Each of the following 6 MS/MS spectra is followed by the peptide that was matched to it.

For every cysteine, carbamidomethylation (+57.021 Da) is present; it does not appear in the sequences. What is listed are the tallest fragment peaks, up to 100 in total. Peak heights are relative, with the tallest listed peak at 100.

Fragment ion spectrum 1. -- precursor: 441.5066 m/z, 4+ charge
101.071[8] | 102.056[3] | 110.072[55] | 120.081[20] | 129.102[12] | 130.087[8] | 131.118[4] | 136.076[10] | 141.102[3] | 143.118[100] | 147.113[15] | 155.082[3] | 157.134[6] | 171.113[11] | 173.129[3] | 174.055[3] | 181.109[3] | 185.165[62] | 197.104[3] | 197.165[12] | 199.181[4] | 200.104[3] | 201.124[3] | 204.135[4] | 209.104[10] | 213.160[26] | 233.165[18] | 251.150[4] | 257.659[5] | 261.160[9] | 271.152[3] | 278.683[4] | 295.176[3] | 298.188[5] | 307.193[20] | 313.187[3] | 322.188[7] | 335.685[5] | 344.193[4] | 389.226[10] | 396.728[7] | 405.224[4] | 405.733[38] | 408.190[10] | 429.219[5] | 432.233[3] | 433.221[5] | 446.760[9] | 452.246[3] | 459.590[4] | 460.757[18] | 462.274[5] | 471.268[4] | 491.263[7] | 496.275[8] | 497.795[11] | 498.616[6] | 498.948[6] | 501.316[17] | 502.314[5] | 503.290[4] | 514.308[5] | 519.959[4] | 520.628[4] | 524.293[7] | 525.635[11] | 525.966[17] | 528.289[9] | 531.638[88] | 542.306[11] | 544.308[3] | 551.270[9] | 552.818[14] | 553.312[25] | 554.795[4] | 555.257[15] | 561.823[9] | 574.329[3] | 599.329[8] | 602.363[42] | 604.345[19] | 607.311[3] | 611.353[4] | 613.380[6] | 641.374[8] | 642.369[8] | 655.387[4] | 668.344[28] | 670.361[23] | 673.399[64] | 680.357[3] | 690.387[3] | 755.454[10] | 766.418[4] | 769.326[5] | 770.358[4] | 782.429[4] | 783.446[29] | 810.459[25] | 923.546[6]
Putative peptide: GIGRGTVQALHATGARVV - 99%
Species: Homo sapiens; Observed mass: 1761.997 Da
Interpreted peaks: a2 = 143.12 | y16+++ = 531.64 | y7 = 673.40 | immonium H = 110.07 | y6 = 602.36 | y8++ = 405.73 | y11-NH3++ = 553.31 | y8 = 810.46 | y5 = 501.32 | y11-H2O++ = 552.82 | b6 = 542.31 | b2 = 171.11 | y10++ = 497.80 | int HA = 209.10 | y11++ = 561.82 | immonium Q = 101.07 | b7 = 641.37 | y8-H2O++ = 396.73 | b6-H2O = 524.29 | int ALH = 322.19 | a7 = 613.38 | y9 = 923.55 | y9++ = 462.27 | a6 = 514.31 | int LH = 251.15 | y12++ = 611.35 | y7-H2O = 655.39 | int TV = 201.12 | int QA = 200.10 | int TV-CO = 173.13 | int GRG = 271.15 | y14++ = 690.39 | int HA-CO = 181.11 | int QAL = 313.19

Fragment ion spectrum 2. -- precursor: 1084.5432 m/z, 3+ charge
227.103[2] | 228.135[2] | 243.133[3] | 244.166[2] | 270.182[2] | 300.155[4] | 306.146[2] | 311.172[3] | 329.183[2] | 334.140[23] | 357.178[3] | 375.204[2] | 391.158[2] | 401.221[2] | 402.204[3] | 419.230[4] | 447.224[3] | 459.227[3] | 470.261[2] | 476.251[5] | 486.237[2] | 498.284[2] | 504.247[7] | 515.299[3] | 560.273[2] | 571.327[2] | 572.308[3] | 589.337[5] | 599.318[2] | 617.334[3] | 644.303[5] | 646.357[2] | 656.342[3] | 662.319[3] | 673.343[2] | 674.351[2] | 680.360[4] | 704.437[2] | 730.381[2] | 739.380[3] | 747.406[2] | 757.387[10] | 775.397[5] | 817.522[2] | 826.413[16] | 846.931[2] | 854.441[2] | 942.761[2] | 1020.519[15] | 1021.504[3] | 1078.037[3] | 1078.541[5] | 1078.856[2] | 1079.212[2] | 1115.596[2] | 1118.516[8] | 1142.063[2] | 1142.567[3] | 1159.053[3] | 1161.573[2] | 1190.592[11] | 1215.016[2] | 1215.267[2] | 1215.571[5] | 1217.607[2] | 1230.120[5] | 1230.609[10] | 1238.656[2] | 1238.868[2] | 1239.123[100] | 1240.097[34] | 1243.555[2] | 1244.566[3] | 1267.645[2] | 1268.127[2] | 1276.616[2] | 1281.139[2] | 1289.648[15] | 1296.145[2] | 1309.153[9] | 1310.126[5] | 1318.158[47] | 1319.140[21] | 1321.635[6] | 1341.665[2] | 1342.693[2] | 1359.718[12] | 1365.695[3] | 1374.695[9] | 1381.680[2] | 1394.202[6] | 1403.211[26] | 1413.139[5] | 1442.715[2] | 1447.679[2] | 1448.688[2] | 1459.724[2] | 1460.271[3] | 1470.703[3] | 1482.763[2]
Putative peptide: FGEIGLGTPPQN(deam)FTVAFDTGSSNLWVPSRR - 85%
Species: Homo sapiens; Observed mass: 3250.608 Da
Interpreted peaks: y22++ = 1239.12 | y24++ = 1318.16 | y26++ = 1403.21 | b3 = 334.14 | y23++ = 1289.65 | y18++ = 1020.52 | y12 = 1359.72 | y21++ = 1190.59 | b8-H2O = 757.39 | y22-NH3++ = 1230.61 | y24-H2O++ = 1309.15 | y25++ = 1374.70 | b5 = 504.25 | y26-H2O++ = 1394.20 | precursor-H2O+++ = 1078.54 | b8 = 775.40 | a6 = 589.34 | a5 = 476.25 | y22-H2O++ = 1230.12 | y12++ = 680.36 | int GEI = 300.16 | a4 = 419.23 | y4 = 515.30 | y20++ isotope = 1142.57 | int GEIG = 357.18 | b6 = 617.33 | b4 = 447.22 | y25-H2O++ = 1365.70 | int EI = 243.13 | y19++ = 1078.04 | b7-H2O = 656.34 | int GLGT = 329.18 | b7 = 674.35 | y23-NH3++ = 1281.14 | y27++ = 1459.72 | y12-NH3 = 1342.69 | precursor-NH3+++ = 1078.86 | a8 = 747.41 | int NL = 228.14 | b13-H2O = 1341.67 | y15++ = 846.93 | a3 = 306.15 | b5-H2O = 486.24 | b14-H2O = 1442.72 | b9-H2O = 854.44 | y20++ = 1142.06 | a7 = 646.36 | y4-NH3 = 498.28 | b6-H2O = 599.32 | y3-NH3 = 401.22

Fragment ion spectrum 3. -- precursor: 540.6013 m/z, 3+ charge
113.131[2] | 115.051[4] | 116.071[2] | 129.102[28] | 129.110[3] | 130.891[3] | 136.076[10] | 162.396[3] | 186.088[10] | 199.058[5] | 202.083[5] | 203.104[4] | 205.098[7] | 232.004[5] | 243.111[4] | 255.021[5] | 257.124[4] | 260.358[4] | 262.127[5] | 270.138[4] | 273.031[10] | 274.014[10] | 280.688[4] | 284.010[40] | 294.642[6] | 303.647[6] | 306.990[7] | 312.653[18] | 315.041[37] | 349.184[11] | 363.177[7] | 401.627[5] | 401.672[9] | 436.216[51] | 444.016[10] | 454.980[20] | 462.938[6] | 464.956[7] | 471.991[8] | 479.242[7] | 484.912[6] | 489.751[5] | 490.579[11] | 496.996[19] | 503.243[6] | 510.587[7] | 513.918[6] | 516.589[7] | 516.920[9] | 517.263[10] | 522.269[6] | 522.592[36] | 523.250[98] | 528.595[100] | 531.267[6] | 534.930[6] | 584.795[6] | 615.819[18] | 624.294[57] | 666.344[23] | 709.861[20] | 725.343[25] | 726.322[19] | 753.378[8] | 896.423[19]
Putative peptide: GGSSTIKYTTTSSSSR - 99%
Observed mass: 1618.782 Da
Interpreted peaks: y5 = 523.25 | y6 = 624.29 | y4 = 436.22 | y7 = 725.34 | y12++ = 666.34 | y13++ = 709.86 | y6++ = 312.65 | y11++ = 615.82 | y3 = 349.18 | immonium Y = 136.08 | y14++ = 753.38 | y7++ = 363.18 | precursor-NH3+++ = 534.93 | b6 = 503.24 | y6-H2O++ = 303.65 | b10-H2O++ = 489.75 | y5++ = 262.13 | b3 = 202.08 | int TT = 203.10 | b2 = 115.05

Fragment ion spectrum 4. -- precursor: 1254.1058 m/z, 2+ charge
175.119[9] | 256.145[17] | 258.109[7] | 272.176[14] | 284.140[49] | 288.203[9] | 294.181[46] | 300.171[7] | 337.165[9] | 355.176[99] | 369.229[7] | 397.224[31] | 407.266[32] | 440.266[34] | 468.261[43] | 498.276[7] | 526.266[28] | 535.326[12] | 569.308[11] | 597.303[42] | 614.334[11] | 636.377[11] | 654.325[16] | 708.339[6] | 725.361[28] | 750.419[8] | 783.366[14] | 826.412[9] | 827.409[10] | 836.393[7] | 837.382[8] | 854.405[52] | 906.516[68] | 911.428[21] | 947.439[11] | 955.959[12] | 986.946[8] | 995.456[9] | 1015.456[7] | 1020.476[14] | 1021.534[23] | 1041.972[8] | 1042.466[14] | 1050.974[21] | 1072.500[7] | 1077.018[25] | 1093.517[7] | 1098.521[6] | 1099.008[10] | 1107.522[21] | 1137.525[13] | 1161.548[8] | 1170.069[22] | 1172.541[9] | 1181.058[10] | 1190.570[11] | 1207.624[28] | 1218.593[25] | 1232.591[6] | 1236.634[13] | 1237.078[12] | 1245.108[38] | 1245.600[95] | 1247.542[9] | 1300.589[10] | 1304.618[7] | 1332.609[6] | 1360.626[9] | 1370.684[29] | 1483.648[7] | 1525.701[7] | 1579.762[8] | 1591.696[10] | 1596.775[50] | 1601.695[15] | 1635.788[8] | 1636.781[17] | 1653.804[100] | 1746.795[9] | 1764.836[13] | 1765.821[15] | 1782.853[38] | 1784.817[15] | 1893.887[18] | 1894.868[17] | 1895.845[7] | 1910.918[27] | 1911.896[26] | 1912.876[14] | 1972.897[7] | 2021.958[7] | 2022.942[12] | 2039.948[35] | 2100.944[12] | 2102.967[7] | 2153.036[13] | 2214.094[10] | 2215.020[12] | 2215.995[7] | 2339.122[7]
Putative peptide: APWIEQEGPEYWDRNTQIFK - 99%
Observed mass: 2506.197 Da
Interpreted peaks: y13 = 1653.80 | b3 = 355.18 | precursor-NH3++ = 1245.60 | y7 = 906.52 | b7 = 854.41 | y12 = 1596.78 | int PW = 284.14 | y2 = 294.18 | b4 = 468.26 | b5 = 597.30 | precursor-H2O++ = 1245.11 | y14 = 1782.85 | y16 = 2039.95 | a4 = 440.27 | y3 = 407.27 | int PWI = 397.22 | y10 = 1370.68 | int PWIE = 526.27 | b6 = 725.36 | y9 = 1207.62 | y15 = 1910.92 | y19++ = 1218.59 | y17++ = 1077.02 | y8 = 1021.53 | y18++ = 1170.07 | b8 = 911.43 | b18++ = 1107.52 | b17++ = 1050.97 | y15-NH3 = 1893.89 | y13-NH3 = 1636.78 | int PW-CO = 256.15 | int PWIEQ = 654.33 | b13 = 1601.70 | y14-NH3 = 1765.82 | int WI-CO = 272.18 | int PWIEQE = 783.37 | b17-NH3++ = 1042.47 | y16++ = 1020.48 | b10 = 1137.53 | y17 = 2153.04 | y14-H2O = 1764.84 | y16-NH3 = 2022.94 | y15++ = 955.96 | b17 = 2100.94 | y4 = 535.33 | a5 = 569.31 | y5 = 636.38 | y15-NH3++ = 947.44 | b18-NH3++ = 1099.01 | b11 = 1300.59 | b19++ = 1181.06 | y13++ = 827.41 | b3-H2O = 337.17 | a7 = 826.41 | b19-NH3++ = 1172.54 | y13-H2O = 1635.79 | b17-H2O++ = 1041.97 | b16++ = 986.95 | b7-NH3 = 837.38 | y12-NH3 = 1579.76 | y6 = 750.42 | y18-NH3++ = 1161.55 | b7-H2O = 836.39 | int EQ = 258.11 | y16-H2O = 2021.96 | b16 = 1972.90 | y18 = 2339.12 | int WI = 300.17 | b18-H2O++ = 1098.52 | b6-NH3 = 708.34

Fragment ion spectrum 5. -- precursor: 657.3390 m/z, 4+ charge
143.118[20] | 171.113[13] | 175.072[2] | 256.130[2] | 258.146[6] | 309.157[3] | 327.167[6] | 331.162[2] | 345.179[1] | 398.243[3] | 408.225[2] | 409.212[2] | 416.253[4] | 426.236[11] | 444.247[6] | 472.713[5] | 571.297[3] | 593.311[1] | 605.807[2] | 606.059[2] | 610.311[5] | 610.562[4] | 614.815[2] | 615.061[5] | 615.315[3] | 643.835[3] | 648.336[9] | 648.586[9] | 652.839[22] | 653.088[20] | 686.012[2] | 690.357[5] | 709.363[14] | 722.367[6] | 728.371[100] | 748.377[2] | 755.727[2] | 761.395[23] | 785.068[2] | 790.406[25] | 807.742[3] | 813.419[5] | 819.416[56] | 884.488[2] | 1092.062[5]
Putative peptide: GLSSVGGGSSTIKYTTTSSSSRKSYK - 90%
Observed mass: 2625.327 Da
Interpreted peaks: y21+++ = 728.37 | y24+++ = 819.42 | y23+++ = 790.41 | y22+++ = 761.40 | precursor-H2O++++ = 652.84 | precursor-NH3++++ = 653.09 | a2 = 143.12 | y20+++ = 709.36 | b2 = 171.11 | b5-H2O = 426.24 | b4-H2O = 327.17 | b5 = 444.25 | b3 = 258.15 | y21++ = 1092.06 | y19+++ = 690.36 | y24++++ isotope = 615.06 | a5 = 416.25 | b8 = 615.32 | y24++++ = 614.82 | y13++ = 748.38 | int SS = 175.07 | int SSVG = 331.16 | b4 = 345.18

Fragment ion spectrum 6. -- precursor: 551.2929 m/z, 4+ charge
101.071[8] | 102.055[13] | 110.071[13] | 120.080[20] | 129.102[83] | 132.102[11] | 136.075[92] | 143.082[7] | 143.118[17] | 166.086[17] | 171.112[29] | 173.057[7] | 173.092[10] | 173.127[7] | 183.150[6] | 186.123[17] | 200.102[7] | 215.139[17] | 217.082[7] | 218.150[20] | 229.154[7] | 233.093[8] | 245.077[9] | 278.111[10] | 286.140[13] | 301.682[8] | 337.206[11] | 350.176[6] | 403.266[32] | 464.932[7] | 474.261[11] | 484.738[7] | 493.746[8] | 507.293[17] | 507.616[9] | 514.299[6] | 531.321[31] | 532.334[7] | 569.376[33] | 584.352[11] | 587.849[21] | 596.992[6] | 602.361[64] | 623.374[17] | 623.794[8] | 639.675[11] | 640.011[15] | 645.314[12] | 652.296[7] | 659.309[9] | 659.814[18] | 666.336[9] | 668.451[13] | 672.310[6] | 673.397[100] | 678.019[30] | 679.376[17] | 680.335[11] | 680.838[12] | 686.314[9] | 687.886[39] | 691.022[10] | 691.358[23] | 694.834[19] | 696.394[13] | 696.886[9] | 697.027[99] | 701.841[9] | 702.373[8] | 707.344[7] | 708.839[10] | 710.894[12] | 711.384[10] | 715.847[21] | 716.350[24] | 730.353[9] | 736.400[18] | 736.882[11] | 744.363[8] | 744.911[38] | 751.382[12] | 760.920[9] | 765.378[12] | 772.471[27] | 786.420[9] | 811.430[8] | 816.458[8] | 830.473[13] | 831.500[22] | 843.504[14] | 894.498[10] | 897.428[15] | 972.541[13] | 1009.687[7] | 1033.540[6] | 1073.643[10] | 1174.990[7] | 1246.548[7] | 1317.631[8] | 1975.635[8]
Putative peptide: LGDEETVRKAMEAVAAQGKAK - 99%
Observed mass: 2201.142 Da
Interpreted peaks: y7 = 673.40 | y20+++ = 697.03 | y1-H2O = 129.10 | y6 = 602.36 | y4 = 403.27 | y5 = 531.32 | y19+++ = 678.02 | b2 = 171.11 | y8 = 772.47 | b13++ isotope = 716.35 | b13++ = 715.85 | y2 = 218.15 | a2 = 143.12 | y18+++ isotope = 640.01 | y9 = 843.50 | immonium E = 102.06 | y10 = 972.54 | b3 = 286.14 | b14++ = 765.38 | b12++ isotope = 680.84 | y18+++ = 639.68 | y7++ = 337.21 | b12++ = 680.34 | y17++ = 894.50 | y6++ = 301.68 | immonium Q = 101.07 | b13-NH3++ = 707.34 | y5-NH3 = 514.30

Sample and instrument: Organism of origin: Homo sapiens. Fragment ions were generated by HCD.